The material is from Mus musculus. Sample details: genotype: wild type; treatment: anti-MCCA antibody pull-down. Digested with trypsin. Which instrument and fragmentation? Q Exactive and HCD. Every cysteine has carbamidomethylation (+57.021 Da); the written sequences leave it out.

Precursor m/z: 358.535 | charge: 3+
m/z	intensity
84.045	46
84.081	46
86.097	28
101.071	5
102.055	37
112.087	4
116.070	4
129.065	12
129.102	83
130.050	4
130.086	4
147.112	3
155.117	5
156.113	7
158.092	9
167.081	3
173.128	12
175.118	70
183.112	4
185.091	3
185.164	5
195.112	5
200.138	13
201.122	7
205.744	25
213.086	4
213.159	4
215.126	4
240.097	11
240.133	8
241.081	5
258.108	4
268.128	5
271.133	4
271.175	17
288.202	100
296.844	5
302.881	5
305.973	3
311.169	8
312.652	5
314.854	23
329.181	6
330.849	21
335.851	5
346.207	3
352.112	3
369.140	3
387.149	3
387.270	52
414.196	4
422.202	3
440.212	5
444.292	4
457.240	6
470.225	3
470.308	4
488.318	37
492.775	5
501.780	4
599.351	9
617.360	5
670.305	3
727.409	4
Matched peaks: 175.118 = y_1 | 288.202 = y_2 | 387.270 = y_3 | 488.318 = y_4 | 617.360 = y_5 | 501.780 = y_8++ | 200.138 = b_2 | 329.181 = b_3 | 457.240 = b_4 | 158.092 = y_1-NH3 | 271.175 = y_2-NH3 | 470.308 = y_4-H2O | 599.351 = y_5-H2O | 727.409 = y_6-H2O | 492.775 = y_8-H2O++ | 183.112 = b_2-NH3 | 311.169 = b_3-H2O | 440.212 = b_4-NH3 | 670.305 = b_6-NH3 | 173.128 = internal TV-CO | 185.164 = internal VL-CO | 201.122 = internal TV | 213.159 = internal VL | 240.097 = internal EQ-H2O | 258.108 = internal EQ | 369.140 = internal EQE-H2O | 387.149 = internal EQE | 84.045 = immonium E-H2O | 84.081 = immonium K-NH3 | 86.097 = immonium L/I | 101.071 = immonium Q | 102.055 = immonium E | 112.087 = immonium R-NH3
Sequences that fit:
- AKEQETVLR (prob. 99%)
Modifications: none
Molecular formula: C45H80N14O16
Intensity explained: 68%
From protein: Titin (Ttn, A2ASS6)
Residues: 667-675
Residues the ladder does not order: none